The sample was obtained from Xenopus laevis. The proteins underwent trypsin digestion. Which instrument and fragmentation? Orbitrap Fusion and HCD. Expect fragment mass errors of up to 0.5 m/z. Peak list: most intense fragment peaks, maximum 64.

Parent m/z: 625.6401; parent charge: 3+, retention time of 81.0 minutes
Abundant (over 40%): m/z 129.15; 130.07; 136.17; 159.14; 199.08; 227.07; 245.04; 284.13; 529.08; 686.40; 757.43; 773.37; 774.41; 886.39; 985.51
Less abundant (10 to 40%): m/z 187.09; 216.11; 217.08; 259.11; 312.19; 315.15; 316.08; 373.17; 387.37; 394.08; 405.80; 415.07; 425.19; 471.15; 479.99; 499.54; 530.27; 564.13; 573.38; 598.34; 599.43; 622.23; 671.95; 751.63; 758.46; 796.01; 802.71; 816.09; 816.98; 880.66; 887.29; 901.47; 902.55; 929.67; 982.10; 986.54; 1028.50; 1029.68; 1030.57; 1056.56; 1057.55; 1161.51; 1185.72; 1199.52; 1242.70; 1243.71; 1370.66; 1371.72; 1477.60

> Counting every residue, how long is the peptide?
The peptide is 14 residues long.

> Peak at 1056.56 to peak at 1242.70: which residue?
Subtraction gives 186.14, which matches the residue mass of tryptophan (W) (186.08).

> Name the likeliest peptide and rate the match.
RKPFPFPWWQMEEP (99%)

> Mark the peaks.
129.15 -> a1; 159.14 -> immonium W; 245.04 -> y2; 387.37 -> b6++; 415.07 -> b9+++; 529.08 -> b8++ or b4; 598.34 -> a5; 622.23 -> b9++; 751.63 -> b11++; 773.37 -> b6; 816.09 -> b12++; 880.66 -> b13++; 1056.56 -> b8; 1242.70 -> b9; 1370.66 -> b10

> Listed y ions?
y2.

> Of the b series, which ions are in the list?
b6, b8, b9, b10, b11, b12 and b13.